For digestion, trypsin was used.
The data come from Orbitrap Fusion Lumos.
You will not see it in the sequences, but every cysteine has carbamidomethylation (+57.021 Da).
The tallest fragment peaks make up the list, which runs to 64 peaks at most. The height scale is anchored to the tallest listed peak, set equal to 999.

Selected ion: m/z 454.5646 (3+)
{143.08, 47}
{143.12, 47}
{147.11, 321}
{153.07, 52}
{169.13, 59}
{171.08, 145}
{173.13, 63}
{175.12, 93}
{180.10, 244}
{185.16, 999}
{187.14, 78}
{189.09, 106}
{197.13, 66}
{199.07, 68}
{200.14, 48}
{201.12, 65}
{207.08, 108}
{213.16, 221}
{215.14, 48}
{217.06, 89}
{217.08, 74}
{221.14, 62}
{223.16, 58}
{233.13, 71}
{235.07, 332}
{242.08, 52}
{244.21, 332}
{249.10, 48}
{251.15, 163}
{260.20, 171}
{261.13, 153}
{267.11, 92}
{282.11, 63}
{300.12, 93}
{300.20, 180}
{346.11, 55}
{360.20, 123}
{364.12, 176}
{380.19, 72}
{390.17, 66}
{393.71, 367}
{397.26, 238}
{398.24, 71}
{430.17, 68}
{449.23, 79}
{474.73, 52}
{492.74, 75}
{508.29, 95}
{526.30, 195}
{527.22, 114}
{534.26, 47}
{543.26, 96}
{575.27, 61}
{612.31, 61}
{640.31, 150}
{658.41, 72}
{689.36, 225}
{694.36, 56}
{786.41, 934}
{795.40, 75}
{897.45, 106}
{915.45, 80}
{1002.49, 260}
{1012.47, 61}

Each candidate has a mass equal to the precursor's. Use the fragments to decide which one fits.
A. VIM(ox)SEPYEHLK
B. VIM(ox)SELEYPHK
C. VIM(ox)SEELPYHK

Candidate A.

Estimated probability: 99%
Fragment annotation:
m/z 147.11: y1
m/z 185.16: a2
m/z 189.09: int(SE-CO)
m/z 199.07: int(SE-H2O)
m/z 207.08: int(M(ox)S-CO)
m/z 213.16: b2
m/z 217.06: int(M(ox)S-H2O)
m/z 217.08: int(SE)
m/z 223.16: int(HL-CO)
m/z 235.07: int(M(ox)S)
m/z 249.10: int(EH-H2O)
m/z 251.15: int(HL)
m/z 260.20: y2
m/z 261.13: int(IM(ox))
m/z 267.11: int(EH)
m/z 346.11: int(M(ox)SE-H2O)
m/z 360.20: b3
m/z 364.12: int(M(ox)SE)
m/z 380.19: int(EHL)
m/z 390.17: int(EPY)
m/z 393.71: y6++
m/z 397.26: y3
m/z 430.17: int(YEH)
m/z 449.23: y7-H2O++
m/z 492.74: y8-H2O++
m/z 508.29: y4-H2O
m/z 526.30: y4
m/z 527.22: int(PYEH)
m/z 543.26: y9-CH4SO++
m/z 575.27: y9++
m/z 640.31: int(PYEHL)
m/z 689.36: y5
m/z 786.41: y6
m/z 897.45: y7-H2O
m/z 915.45: y7
m/z 1002.49: y8